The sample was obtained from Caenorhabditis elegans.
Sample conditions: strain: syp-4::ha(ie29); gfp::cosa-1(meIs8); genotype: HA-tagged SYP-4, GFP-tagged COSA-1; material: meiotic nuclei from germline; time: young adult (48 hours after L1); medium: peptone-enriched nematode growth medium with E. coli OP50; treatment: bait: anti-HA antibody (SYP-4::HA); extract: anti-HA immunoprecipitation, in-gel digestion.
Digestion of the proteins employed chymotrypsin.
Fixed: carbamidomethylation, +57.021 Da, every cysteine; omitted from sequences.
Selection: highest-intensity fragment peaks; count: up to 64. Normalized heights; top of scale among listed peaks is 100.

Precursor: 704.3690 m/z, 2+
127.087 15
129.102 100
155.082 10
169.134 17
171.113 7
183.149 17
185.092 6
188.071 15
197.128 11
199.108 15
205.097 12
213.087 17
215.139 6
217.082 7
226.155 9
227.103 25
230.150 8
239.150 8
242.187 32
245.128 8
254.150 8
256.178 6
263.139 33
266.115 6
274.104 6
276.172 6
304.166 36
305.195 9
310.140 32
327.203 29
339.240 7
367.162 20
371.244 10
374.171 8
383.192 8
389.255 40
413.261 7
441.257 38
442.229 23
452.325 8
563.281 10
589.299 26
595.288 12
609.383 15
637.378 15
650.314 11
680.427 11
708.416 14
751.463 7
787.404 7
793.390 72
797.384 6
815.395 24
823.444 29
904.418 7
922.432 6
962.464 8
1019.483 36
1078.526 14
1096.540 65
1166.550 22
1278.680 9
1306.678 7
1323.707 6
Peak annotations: y1+ at 205.097, y4+ at 595.288, y6+ at 793.390, y7+ at 922.432, y8+ at 1019.483, y9+ at 1166.550, b2+ at 242.187, b3+ at 389.255, y7-H2O+ at 904.418, b3-H2O+ at 371.244, int. PTK at 327.203, int. FPE at 374.171, int. PTKD at 442.229, int. PTKDF at 589.299
First choice: IKFPEPTKDFW - 0.99
Modifications: none
Elemental formula: C70H98N14O17
Error: +0.0 ppm
Bonds covered: 6 of 10
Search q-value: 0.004
Measured neutral mass: 1406.723 Da
Stretches of unproven order: I1-K2, P6-T7, K8-F10